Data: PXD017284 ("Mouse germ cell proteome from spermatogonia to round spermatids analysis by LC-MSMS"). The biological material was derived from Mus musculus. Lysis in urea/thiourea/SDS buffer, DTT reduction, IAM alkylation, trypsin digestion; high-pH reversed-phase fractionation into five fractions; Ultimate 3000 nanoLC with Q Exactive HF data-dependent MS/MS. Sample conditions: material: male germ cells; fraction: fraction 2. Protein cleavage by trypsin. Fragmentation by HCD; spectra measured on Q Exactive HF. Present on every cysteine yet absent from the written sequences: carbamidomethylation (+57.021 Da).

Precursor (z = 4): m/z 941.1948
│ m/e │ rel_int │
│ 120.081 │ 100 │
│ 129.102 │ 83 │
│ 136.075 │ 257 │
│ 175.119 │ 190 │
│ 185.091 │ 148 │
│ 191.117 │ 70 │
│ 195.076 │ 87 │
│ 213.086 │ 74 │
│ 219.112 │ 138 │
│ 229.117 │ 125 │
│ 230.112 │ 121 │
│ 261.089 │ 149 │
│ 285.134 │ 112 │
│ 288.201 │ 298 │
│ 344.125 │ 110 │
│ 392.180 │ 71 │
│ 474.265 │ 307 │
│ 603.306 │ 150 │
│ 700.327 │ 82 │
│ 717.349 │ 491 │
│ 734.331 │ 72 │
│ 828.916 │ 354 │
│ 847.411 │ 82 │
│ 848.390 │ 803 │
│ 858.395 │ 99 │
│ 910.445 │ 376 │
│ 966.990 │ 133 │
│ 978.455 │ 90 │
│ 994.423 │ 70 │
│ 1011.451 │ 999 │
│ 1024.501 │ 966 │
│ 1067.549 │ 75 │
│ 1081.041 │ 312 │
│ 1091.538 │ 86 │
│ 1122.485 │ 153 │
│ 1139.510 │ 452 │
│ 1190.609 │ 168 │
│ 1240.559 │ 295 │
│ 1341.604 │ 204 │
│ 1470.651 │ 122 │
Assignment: FAEKEELMLVHSLEYIDLMETTQYMNEGELR, 99%
Modifications: none | Elemental formula: C165H257N39O55S3 | Calculated mass: 3760.7674 Da | Error: -4.6 ppm | Explained intensity: 91% | Cleavages seen: 22 of 30 | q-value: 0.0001 | Organism: Mus musculus | Neutral mass: 3760.750 Da | Order not fixed by the main ion series: F1-A2, E3-E6, H11-E14, G28-E29
Fragment assignments: y(8) (1011.45), b(17)^2 (1024.50), y(7) (848.39), y(6) (717.35), y(9) (1139.51), b(15)^2 (910.45), b(14)^2 (828.92), b(18)^2 (1081.04), y(4) (474.27), y(2) (288.20), y(10) (1240.56), imm(Y) (136.08), y(11) (1341.60), y(1) (175.12), b(10) (1190.61), y(9)-17 (1122.49), y(5) (603.31), int(ME) (261.09), b(2) (219.11), b(16)^2 (966.99), int(ID) (229.12), y(12) (1470.65), b(4)-17^2 (230.11), imm(F) (120.08), b(8) (978.46), b(9) (1091.54), y(6)-17 (700.33), b(7) (847.41), b(6) (734.33), int(YID) (392.18), a(2) (191.12), y(8)-17 (994.42)